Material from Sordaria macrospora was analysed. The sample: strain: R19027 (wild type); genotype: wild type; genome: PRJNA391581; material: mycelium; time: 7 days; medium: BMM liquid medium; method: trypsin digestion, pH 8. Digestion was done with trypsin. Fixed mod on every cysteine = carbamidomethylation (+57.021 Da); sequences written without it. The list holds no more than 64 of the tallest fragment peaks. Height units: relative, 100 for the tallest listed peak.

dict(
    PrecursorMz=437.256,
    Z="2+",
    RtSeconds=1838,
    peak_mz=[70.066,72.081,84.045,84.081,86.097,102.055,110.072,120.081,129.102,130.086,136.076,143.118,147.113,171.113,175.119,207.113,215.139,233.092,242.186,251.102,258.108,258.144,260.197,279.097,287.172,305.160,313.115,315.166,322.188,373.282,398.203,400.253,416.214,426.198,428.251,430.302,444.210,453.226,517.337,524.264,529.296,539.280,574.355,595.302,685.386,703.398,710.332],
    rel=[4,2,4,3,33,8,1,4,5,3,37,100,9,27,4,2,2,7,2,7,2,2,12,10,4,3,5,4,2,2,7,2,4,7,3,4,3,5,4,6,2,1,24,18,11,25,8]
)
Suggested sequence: GLEGSGLLK (confident, 99%)
Chemical formula: C38H68N10O13; Explained intensity: 68%; Cleavages seen: 7 of 8; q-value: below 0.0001; Protein match: Ribosome assembly protein 1 (SMACR_00094, A0A8S8ZSA5); Position in protein: 580-588; Taxon: Sordaria macrospora; Observed mass: 872.497 Da; Order not fixed by the main ion series: G1-L2
Labelled peaks:
84.045 immonium E-H2O
84.081 immonium K-NH3
86.097 immonium L/I
102.055 immonium E
129.102 y_1-H2O
130.086 y_1-NH3
143.118 a_2
147.113 y_1
171.113 b_2
242.186 y_2-H2O
258.144 internal SGL
260.197 y_2
315.166 internal GSGL
373.282 y_3
416.214 a_5
426.198 b_5-H2O
428.251 prec-H2O++
430.302 y_4
444.210 b_5
517.337 y_5
574.355 y_6
685.386 y_7-H2O
703.398 y_7
Probable second peptide in the scan: YDAAMFR/2 at m/z 437.20, with y_1 175.119, b_2 279.097, y_2 322.188, y_3 453.226, y_4 524.264, y_5 595.302, y_6 710.332